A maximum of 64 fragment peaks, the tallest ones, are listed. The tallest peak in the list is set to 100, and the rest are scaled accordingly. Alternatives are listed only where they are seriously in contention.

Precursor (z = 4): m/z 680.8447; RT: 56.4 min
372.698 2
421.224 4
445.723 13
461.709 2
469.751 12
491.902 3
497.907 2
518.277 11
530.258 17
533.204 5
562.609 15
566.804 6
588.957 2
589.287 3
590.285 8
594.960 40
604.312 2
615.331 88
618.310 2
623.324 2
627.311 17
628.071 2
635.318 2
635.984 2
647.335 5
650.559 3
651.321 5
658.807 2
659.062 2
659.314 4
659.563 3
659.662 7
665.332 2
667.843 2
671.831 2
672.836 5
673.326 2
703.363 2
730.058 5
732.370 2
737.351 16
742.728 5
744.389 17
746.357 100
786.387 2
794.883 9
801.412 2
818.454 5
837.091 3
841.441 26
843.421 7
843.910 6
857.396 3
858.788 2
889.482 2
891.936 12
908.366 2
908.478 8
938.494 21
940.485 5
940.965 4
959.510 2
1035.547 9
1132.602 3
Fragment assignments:
* 647.335 = y5
* 744.389 = y6
* 372.698 = y6²⁺
* 841.441 = y7
* 421.224 = y7²⁺
* 938.494 = y8
* 469.751 = y8²⁺
* 1035.547 = y9
* 518.277 = y9²⁺
* 1132.602 = y10
* 566.804 = y10²⁺
* 615.331 = y11²⁺
* 730.058 = y20³⁺
* 533.204 = b4
* 857.396 = b7
* 590.285 = b10²⁺
* 746.357 = b13²⁺
* 794.883 = b14²⁺
* 891.936 = b16²⁺
* 673.326 = b12-H2O²⁺
* 737.351 = b13-H2O²⁺
* 604.312 = int. PSQPPP
* 635.318 = int. PPQPSQ
Peptide candidates:
1. M(ox)EQQPARPPQPSQPPPPPPPMPFR 0.90
Calculated mass: 2719.3363 Da | Mass error: +4.9 ppm | Bond coverage: 10 of 23 | Protein's organism: Mus musculus | Neutral mass: 2719.350 Da | Order not shown by the fragments: M1-Q4, P5-R7, P8-Q10, P11-Q13, P20-R24

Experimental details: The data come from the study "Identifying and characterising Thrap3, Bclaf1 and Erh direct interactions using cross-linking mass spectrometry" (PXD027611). The sample originates from Mus musculus. The proteins had been digested by trypsin. Recorded with CID fragmentation (instrument: Orbitrap Fusion Lumos).